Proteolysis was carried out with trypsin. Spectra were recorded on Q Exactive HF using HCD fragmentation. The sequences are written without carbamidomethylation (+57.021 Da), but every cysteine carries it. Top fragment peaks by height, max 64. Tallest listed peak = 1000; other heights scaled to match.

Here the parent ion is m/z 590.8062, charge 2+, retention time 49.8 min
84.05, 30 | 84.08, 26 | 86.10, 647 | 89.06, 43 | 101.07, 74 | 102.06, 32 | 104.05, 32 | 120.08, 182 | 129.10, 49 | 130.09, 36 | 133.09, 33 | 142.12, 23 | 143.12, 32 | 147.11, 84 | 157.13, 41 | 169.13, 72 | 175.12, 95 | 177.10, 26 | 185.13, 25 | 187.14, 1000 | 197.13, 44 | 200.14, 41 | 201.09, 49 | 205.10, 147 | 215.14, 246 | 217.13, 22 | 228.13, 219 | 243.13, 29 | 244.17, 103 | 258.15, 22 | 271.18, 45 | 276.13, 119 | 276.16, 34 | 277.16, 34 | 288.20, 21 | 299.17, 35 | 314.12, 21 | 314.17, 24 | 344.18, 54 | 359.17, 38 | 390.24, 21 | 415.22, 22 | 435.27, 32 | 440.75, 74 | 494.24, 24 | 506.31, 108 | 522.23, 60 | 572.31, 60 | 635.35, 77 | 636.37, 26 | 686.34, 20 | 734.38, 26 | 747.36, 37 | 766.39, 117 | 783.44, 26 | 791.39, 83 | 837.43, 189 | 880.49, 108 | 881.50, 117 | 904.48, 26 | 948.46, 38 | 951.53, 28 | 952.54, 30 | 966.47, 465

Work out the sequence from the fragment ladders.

Converting the precursor at m/z 590.8062 (2+) to neutral mass gives 1179.598 Da.

From a start of water plus a proton (19.018), the y ions read from the C-terminal end:
y1 175.12: +156.10 = R
y2 288.20: +113.08 = L/I
y3 435.27: +147.07 = F
y4 506.31: +71.04 = A
y5 635.35: +129.04 = E
y6 766.39: +131.04 = M
y7 837.43: +71.04 = A
y8 966.47: +129.04 = E
The last y ion falls 214.14 short of MH+, which corresponds to a mass that would fit L/I + T

b ladder, starting at 1.007 for a proton, read from the N-terminus:
b2 215.14: +214.13 = a mass that would fit L/I + T
b3 344.18: +129.04 = E
b4 415.22: +71.04 = A

Partial sequence: <gap 214.13>EAMEAFLR. L is written for L/I.

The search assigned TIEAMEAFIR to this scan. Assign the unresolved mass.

TI weighs 214.132, for the gap of 214.13.
Its calculated mass is 1179.596 Da, and the precursor gives 1179.598.

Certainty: 99%
Matched peaks:
| m/z | ion |
|---|---|
| 84.05 | imm. E-H2O |
| 86.10 | imm. L/I |
| 102.06 | imm. E |
| 104.05 | imm. M |
| 120.08 | imm. F |
| 175.12 | y1 |
| 187.14 | a2 |
| 197.13 | b2-H2O |
| 201.09 | int EA |
| 215.14 | b2 |
| 243.13 | int IE |
| 271.18 | y2-NH3 |
| 288.20 | y2 |
| 314.17 | int IEA |
| 344.18 | b3 |
| 415.22 | b4 |
| 435.27 | y3 |
| 506.31 | y4 |
| 635.35 | y5 |
| 766.39 | y6 |
| 837.43 | y7 |
| 948.46 | y8-H2O |
| 966.47 | y8 |